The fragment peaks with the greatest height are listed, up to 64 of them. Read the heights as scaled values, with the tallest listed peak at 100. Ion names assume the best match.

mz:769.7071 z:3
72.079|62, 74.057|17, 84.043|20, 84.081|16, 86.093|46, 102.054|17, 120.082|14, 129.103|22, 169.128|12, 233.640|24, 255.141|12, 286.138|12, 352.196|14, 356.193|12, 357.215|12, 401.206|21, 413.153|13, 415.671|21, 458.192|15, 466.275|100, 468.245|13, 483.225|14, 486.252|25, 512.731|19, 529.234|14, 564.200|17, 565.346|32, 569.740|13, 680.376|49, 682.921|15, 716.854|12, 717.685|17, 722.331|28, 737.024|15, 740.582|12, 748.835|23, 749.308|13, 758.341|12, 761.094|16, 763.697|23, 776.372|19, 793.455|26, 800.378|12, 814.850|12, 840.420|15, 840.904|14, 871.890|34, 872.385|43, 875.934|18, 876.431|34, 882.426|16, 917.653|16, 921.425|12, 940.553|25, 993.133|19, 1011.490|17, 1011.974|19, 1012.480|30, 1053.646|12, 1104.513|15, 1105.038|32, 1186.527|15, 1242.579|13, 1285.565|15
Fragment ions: none
Proposed sequence: unassigned
Precursor neutral mass: 2306.099 Da

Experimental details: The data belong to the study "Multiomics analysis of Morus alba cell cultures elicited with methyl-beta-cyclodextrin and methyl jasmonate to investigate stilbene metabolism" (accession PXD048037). Sample species: Morus alba. Sample details: material: suspension culture cells; extract: total protein, phenol extraction, tryptic digest; time: 24 h. The proteins had been digested by trypsin. Data were collected with CID fragmentation on 6550 iFunnel Q-TOF LC/MS.